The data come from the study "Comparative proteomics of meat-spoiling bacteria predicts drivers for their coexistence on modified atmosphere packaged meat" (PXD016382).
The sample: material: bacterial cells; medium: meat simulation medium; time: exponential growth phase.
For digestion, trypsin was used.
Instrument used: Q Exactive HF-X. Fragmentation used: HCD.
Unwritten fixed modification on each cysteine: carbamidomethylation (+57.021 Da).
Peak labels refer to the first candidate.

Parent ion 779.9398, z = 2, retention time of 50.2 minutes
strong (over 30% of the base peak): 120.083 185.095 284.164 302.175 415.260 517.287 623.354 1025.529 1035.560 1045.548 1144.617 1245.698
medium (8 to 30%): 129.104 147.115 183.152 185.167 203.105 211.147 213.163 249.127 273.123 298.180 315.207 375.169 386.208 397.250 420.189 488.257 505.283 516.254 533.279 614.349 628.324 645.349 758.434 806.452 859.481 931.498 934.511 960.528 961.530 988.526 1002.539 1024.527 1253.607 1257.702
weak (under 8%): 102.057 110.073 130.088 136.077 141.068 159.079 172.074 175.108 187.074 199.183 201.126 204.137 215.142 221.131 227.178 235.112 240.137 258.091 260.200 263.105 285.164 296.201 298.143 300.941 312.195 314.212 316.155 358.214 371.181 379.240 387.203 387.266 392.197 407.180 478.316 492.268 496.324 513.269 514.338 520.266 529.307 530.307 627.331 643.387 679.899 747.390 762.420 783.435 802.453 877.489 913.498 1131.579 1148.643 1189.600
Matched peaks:
| m/z | ion |
|---|---|
| 147.115 | y1 +K |
| 260.200 | y2 +L |
| 517.287 | y4 +PC |
| 645.349 | y5 +Q |
| 758.434 | y6 +L |
| 859.481 | y7 +T |
| 988.526 | y8 +E |
| 1045.548 | y9 +G |
| 1144.617 | y10 +V |
| 1257.702 | y11 +L |
| 203.105 | b2 +TT |
| 302.175 | b3 +V |
| 415.260 | b4 +L |
| 129.104 | y1-H2O |
| 130.088 | y1-NH3 |
| 628.324 | y5-NH3 |
| 185.095 | b2-H2O |
| 284.164 | b3-H2O |
| 397.250 | b4-H2O |
| 496.324 | b5-H2O |
| 783.435 | b8-H2O |
| 175.108 | a2 |
| 387.266 | a4 |
| 296.201 | internal TVL-H2O |
| 314.212 | internal TVL |
| 371.181 | internal PCL |
| 102.057 | imm. E |
Candidate sequences:
#1 TTVLVGETLQPCLK (99%)
Mods: only the fixed ones
Theoretical neutral mass: 1557.8436 Da
Precursor error: +13.7 ppm
Bonds covered: 11 of 13
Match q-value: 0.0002
Protein's organism: Carnobacterium maltaromaticum
Measured neutral mass: 1557.865 Da
Order not fixed by the main ion series: P11-C12